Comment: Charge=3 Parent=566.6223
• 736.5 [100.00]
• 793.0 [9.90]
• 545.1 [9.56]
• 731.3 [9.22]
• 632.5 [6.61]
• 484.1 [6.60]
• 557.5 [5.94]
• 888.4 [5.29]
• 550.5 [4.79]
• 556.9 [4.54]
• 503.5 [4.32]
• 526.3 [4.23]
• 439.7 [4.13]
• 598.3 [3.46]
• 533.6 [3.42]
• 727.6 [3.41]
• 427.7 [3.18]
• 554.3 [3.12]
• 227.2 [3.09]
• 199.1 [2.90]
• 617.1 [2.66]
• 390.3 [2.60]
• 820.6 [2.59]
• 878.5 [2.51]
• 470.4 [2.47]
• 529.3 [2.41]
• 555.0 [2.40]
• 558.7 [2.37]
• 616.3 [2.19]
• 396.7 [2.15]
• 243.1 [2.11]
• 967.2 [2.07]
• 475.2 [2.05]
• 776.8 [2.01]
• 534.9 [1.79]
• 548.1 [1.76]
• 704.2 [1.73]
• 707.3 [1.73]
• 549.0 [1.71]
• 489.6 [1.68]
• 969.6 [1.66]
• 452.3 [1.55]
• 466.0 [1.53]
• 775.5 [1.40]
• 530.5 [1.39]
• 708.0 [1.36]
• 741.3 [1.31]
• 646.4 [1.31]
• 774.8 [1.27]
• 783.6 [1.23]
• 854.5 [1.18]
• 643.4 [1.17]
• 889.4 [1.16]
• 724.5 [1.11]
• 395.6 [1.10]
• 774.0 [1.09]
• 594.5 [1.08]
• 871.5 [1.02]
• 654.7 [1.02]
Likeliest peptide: IIGEHQAAM[Oxidation]VEINEK
Assignment confidence: very strong, 99%
Competing matches: -
Modified residues: oxidation on M9; Monoisotopic mass: 1696.8454 Da; Mass error: -0.2 ppm; Matched intensity: 57%; Neutral mass: 1696.845 Da; Order taken from the database: G3-H5, Q6-A8, N13-E14
Explained peaks:
• 736.5 [100.00] (y13^2+)
• 793.0 [9.90] (y14^2+)
• 545.1 [9.56] (?)
• 731.3 [9.22] (y6)
• 632.5 [6.61] (y5)
• 484.1 [6.60] (?)
• 557.5 [5.94] (?)
• 888.4 [5.29] (?)
• 550.5 [4.79] (b5)
• 556.9 [4.54] (?)
• 503.5 [4.32] (y4)
• 526.3 [4.23] (?)
• 439.7 [4.13] (?)
• 598.3 [3.46] (b11^2+)
• 533.6 [3.42] (?)
• 727.6 [3.41] (?)
• 427.7 [3.18] (?)
• 554.3 [3.12] (?)
• 227.2 [3.09] (b2)
• 199.1 [2.90] (?)
• 617.1 [2.66] (?)
• 390.3 [2.60] (y3)
• 820.6 [2.59] (b8)
• 878.5 [2.51] (y7)
• 470.4 [2.47] (?)
• 529.3 [2.41] (?)
• 555.0 [2.40] (?)
• 558.7 [2.37] (?)
• 616.3 [2.19] (?)
• 396.7 [2.15] (?)
• 243.1 [2.11] (?)
• 967.2 [2.07] (?)
• 475.2 [2.05] (?)
• 776.8 [2.01] (b14^2+)
• 534.9 [1.79] (?)
• 548.1 [1.76] (?)
• 704.2 [1.73] (?)
• 707.3 [1.73] (?)
• 549.0 [1.71] (?)
• 489.6 [1.68] (?)
• 969.6 [1.66] (?)
• 452.3 [1.55] (?)
• 466.0 [1.53] (?)
• 775.5 [1.40] (?)
• 530.5 [1.39] (?)
• 708.0 [1.36] (?)
• 741.3 [1.31] (?)
• 646.4 [1.31] (?)
• 774.8 [1.27] (?)
• 783.6 [1.23] (?)
• 854.5 [1.18] (?)
• 643.4 [1.17] (?)
• 889.4 [1.16] (?)
• 724.5 [1.11] (?)
• 395.6 [1.10] (?)
• 774.0 [1.09] (?)
• 594.5 [1.08] (?)
• 871.5 [1.02] (?)
• 654.7 [1.02] (?)

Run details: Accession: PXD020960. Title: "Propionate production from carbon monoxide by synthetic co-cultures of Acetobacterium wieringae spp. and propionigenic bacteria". The study covers Acetobacterium wieringae and Anaerotignum neopropionicum DSM 3847. Conditions of this sample: strain: Acetobacterium wieringae strain JM + Anaerotignum neopropionicum DSM 3847; material: cell pellet; treatment: carbon monoxide with 20 mM acetate; medium: basal medium with 1 mM formate, 0.1 g/L yeast extract, 20 mM acetate, CO/N2/CO2 (50:30:20) headspace; time: day 4; extract: SDS lysate, in-gel trypsin digest; fraction: gel slice 2. Protease for the digest: trypsin. Instrument: LTQ Orbitrap (fragmentation by CID). Fragment masses are of low resolution, good to about 0.5 m/z.